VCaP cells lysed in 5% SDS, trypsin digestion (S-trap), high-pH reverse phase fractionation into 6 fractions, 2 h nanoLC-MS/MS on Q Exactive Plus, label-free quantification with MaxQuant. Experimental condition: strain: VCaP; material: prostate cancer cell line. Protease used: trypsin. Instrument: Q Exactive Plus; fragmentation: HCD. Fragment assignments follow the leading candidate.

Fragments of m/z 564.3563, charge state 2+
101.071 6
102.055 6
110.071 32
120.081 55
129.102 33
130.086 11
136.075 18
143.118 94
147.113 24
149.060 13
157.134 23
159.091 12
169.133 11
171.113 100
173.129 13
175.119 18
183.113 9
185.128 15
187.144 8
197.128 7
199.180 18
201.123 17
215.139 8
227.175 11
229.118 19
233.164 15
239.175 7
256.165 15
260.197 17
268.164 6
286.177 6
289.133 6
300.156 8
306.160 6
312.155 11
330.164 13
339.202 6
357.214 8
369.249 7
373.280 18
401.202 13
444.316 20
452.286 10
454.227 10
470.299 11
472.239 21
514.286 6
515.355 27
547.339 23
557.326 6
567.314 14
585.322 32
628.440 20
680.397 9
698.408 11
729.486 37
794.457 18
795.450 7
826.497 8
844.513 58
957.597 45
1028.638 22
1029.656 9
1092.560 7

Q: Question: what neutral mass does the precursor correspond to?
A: M = (m/z − 1.00728) × 2 = 1126.698 Da.

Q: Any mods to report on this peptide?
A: No modifications to list.

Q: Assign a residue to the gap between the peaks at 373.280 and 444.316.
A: The step is 71.036; alanine (A) has residue mass 71.037 and matches it.

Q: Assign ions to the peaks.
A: b2+ 171.113, a2+ 143.118, y8+ 844.513, y9+ 957.597, y7+ 729.486, y1-H2O+ 129.102, y5+ 515.355, y1+ 147.113, AL-CO internal 157.134, y10+ 1028.638, y6+ 628.440, y4+ 444.316, LD internal 229.118, y3+ 373.280, LL-CO internal 199.180, y2+ 260.197, LD-CO internal 201.123, AL internal 185.128, LAA internal 256.165, ALDT internal 401.202, LDT internal 330.164, y9-H2O++ 470.299, y1-NH3+ 130.086, LL internal 227.175, LDT-H2O internal 312.155, ALD internal 300.156, TL internal 215.139, TLAA internal 357.214, TL-CO internal 187.144, y8-H2O+ 826.497, TL-H2O internal 197.128, LAAL internal 369.249, TLA-H2O internal 268.164, TLA internal 286.177

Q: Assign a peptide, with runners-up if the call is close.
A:
- VALDTLAALLK (prob. 99%)

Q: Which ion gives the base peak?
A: m/z 171.113 is due to b2+, that is, the first 2 residues (VA), charge 1+.